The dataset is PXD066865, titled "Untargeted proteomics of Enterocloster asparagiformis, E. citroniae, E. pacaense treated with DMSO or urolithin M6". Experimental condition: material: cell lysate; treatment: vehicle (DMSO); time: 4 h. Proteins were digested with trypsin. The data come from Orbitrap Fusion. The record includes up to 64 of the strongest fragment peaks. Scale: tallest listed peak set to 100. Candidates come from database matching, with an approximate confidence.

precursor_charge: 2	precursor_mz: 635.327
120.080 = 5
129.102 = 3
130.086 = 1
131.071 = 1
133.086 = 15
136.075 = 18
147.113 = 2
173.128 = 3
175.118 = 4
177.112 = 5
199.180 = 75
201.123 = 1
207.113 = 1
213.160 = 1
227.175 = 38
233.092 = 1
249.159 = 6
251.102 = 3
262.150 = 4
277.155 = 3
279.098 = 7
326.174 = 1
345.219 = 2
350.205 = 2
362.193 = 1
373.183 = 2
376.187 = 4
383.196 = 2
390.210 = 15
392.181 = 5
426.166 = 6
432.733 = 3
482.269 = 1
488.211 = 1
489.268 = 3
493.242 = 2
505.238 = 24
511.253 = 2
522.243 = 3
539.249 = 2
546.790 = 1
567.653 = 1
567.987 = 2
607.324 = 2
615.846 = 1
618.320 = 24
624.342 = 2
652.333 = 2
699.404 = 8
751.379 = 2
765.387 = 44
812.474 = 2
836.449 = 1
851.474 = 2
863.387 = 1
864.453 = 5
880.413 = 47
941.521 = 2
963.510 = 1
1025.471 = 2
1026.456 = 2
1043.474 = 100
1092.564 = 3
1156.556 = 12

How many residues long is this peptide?
Residue count: 10.

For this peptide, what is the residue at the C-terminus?
R (arginine).

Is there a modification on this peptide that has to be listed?
No, nothing to report.

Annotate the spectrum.
1043.474 -> y8, 199.180 -> a2, 880.413 -> y7, 765.387 -> y6, 227.175 -> b2, 505.238 -> y4, 618.320 -> y5, 136.075 -> Y immonium, 390.210 -> y3, 1156.556 -> y9, 279.098 -> internal YD, 249.159 -> internal LY-CO, 426.166 -> internal YDF, 120.080 -> F immonium, 392.181 -> internal LYD, 262.150 -> y2, 376.187 -> internal DFL, 175.118 -> y1, 251.102 -> internal YD-CO, 277.155 -> internal LY, 522.243 -> y8^2, 1026.456 -> y8-NH3, 1025.471 -> y8-H2O, 539.249 -> internal LYDF, 624.342 -> a5, 383.196 -> y6^2, 652.333 -> b5, 373.183 -> y3-NH3, 488.211 -> y4-NH3, 863.387 -> y7-NH3

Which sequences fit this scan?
{"ILYDFLDQSR": "99%"}

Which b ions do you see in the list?
b2 and b5.

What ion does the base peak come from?
m/z 1043.474, ion y8, the last 8 residues (YDFLDQSR), charge 1+.

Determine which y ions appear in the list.
y1, y2, y3, y4, y5, y6, y7, y8 and y9.

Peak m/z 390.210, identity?
The ion at m/z 390.210 is y3, corresponding to the last 3 residues (QSR), charge 1+.